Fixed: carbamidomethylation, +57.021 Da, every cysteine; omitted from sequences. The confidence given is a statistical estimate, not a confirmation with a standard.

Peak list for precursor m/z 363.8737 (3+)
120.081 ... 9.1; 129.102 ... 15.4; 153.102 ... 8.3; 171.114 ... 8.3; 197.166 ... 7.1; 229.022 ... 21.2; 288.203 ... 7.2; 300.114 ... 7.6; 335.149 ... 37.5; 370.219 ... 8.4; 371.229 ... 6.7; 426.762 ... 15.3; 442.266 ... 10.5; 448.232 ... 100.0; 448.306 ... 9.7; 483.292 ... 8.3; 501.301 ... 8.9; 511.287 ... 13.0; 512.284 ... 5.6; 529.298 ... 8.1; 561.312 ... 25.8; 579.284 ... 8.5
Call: KIEASLCRI [high, 99%]
Mass error: -1.8 ppm
Bonds covered: 5 of 8
Protein's organism: Homo sapiens
Neutral mass: 1088.599 Da
Order not fixed by the main ion series: K1-E3, R8-I9
Labelled peaks: 448.232 = y3, 561.312 = y4, 511.287 = b5-H2O, 442.266 = b4, 501.301 = a5, 529.298 = b5, 288.203 = y2, 371.229 = b3

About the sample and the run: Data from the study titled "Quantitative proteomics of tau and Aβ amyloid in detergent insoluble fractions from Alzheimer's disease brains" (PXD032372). Species sampled: Homo sapiens. Experimental condition: material: frontal cortex; clinical group: Alzheimer's disease. The digest was prepared with Lys-N. Instrument used: Orbitrap Eclipse. Fragmentation used: HCD.